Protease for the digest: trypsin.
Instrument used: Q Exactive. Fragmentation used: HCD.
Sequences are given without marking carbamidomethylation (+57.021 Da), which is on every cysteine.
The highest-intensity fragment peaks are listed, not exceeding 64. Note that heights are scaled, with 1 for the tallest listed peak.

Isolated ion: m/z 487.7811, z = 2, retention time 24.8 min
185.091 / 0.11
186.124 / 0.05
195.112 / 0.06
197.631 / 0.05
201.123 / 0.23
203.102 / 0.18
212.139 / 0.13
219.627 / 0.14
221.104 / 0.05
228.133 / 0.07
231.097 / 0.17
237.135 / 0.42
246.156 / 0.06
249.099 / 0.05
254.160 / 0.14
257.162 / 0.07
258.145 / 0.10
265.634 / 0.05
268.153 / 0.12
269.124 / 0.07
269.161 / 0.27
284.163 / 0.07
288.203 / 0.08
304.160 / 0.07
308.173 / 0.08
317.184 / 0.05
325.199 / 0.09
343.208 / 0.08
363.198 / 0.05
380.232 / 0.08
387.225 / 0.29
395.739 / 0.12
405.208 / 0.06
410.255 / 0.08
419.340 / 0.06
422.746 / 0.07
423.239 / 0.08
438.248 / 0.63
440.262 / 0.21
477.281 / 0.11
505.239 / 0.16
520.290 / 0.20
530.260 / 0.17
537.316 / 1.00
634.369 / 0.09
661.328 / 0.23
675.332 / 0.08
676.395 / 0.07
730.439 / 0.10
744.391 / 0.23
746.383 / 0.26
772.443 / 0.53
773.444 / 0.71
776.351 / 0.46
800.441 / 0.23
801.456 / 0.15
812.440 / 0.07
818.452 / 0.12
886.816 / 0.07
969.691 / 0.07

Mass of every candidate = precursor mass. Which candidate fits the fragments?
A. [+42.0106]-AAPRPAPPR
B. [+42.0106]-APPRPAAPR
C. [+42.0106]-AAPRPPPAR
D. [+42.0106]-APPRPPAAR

Chosen: C ([+42.0106]-AAPRPPPAR).

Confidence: 0.99
Peaks accounted for:
185.091: b2
195.112: internal-PP
219.627: b4 2+
246.156: y2
254.160: internal-PR
268.153: b5 2+
269.161: y5 2+
325.199: y3-H2O
343.208: y3
387.225: y7-NH3 2+
395.739: y7 2+
422.746: y8-NH3 2+
423.239: y4-NH3
438.248: b4
440.262: y4
520.290: y5-NH3
537.316: y5
676.395: y6-NH3
772.443: a8
773.444: y7-NH3
800.441: b8